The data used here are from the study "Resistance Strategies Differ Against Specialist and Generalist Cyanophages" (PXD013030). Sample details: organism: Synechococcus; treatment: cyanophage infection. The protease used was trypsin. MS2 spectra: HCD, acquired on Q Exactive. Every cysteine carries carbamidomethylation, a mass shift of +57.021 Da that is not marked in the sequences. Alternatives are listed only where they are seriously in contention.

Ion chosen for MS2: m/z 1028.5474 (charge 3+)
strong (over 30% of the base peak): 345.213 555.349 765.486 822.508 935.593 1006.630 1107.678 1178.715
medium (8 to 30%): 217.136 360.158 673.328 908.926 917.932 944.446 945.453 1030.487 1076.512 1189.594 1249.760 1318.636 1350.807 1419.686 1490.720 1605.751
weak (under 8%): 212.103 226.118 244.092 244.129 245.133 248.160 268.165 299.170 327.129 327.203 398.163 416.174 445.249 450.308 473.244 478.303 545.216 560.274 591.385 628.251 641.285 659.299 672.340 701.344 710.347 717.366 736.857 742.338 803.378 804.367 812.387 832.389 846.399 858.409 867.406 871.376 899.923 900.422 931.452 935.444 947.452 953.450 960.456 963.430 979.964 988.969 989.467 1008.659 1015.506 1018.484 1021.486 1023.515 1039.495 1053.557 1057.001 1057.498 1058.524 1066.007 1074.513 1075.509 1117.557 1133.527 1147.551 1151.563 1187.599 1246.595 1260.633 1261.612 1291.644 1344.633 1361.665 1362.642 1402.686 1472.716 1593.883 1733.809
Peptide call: MLDLSCDKIIETADQTAATAIGPIPLPTK - very likely, 90%
PTMs: only the fixed ones; Elemental formula: C134H227N33O45S2; Intensity explained: 78%; Bond coverage: 22 of 28; Neutral mass: 3082.620 Da; Order taken from the database: M1-L2, C6-K8, P23-I24, P25-L26, T28-K29
What each peak is: 248.160 -> y2 | 345.213 -> y3 | 555.349 -> y5 | 765.486 -> y7 | 822.508 -> y8 | 935.593 -> y9 | 1006.630 -> y10 | 1107.678 -> y11 | 1178.715 -> y12 | 1249.760 -> y13 | 1350.807 -> y14 | 1593.883 -> y16 | 245.133 -> b2 | 360.158 -> b3 | 473.244 -> b4 | 560.274 -> b5 | 963.430 -> b8 | 1076.512 -> b9 | 1189.594 -> b10 | 1318.636 -> b11 | 1419.686 -> b12 | 710.347 -> b12++ | 1490.720 -> b13 | 1605.751 -> b14 | 803.378 -> b14++ | 1733.809 -> b15 | 867.406 -> b15++ | 917.932 -> b16++ | 953.450 -> b17++ | 988.969 -> b18++ | 1039.495 -> b19++ | 327.203 -> y3-H2O | 701.344 -> b12-H2O++ | 1472.716 -> b13-H2O | 736.857 -> b13-H2O++ | 858.409 -> b15-H2O++ | 908.926 -> b16-H2O++ | 944.446 -> b17-H2O++ | 979.964 -> b18-H2O++ | 1030.487 -> b19-H2O++ | 1066.007 -> b20-H2O++ | 217.136 -> a2 | 445.249 -> a4 | 244.092 -> internal DQ | 244.129 -> internal DK | 268.165 -> internal IGP | 989.467 -> b18++ iso1